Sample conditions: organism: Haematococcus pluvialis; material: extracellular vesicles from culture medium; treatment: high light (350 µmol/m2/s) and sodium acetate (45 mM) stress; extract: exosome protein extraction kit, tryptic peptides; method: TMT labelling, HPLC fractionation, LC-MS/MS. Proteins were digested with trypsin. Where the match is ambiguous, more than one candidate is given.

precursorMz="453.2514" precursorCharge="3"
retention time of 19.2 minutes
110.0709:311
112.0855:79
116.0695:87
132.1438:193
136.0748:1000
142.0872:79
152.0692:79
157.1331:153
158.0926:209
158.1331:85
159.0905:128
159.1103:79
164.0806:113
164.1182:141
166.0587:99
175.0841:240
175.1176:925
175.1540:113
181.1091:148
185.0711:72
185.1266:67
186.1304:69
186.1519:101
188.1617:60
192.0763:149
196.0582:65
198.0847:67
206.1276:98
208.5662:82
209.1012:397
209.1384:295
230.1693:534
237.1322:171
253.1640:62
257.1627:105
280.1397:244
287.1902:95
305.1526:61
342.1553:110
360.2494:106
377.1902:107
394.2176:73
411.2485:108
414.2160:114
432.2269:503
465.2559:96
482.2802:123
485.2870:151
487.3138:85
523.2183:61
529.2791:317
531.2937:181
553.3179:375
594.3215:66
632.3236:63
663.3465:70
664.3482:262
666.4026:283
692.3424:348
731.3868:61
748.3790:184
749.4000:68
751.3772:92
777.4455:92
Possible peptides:
1. [+229.1629]-SDPYLAAHVR: secure
Modified residues: a TMT 6/10/11-plex tag on the N-terminus
Molecular formula: C58[13C]4H97N16[15N]O17
Calculated monoisotopic mass: 1356.7353 Da
Protein match: PCI domain-containing protein (HaLaN_13491, A0A699Z5X0)
Location: 96-105
Fragment annotation: 110.07 -> H immonium, 112.09 -> R-NH3 immonium, 136.07 -> Y immonium, 157.13 -> int. LA-CO, 158.09 -> y1-NH3, 175.12 -> y1, 181.11 -> int. AH-CO, 185.13 -> int. LA, 206.13 -> y3++, 209.10 -> int. AH, 209.14 -> int. HV-CO, 230.17 -> cleaved tag, 237.13 -> int. HV, 257.16 -> y2-NH3, 280.14 -> int. AAH, 394.22 -> y3-NH3, 411.25 -> y3, 414.22 -> b2-H2O, 432.23 -> b2, 465.26 -> y4-NH3, 482.28 -> y4, 529.28 -> b3, 553.32 -> y5, 664.35 -> a4, 666.40 -> y6, 692.34 -> b4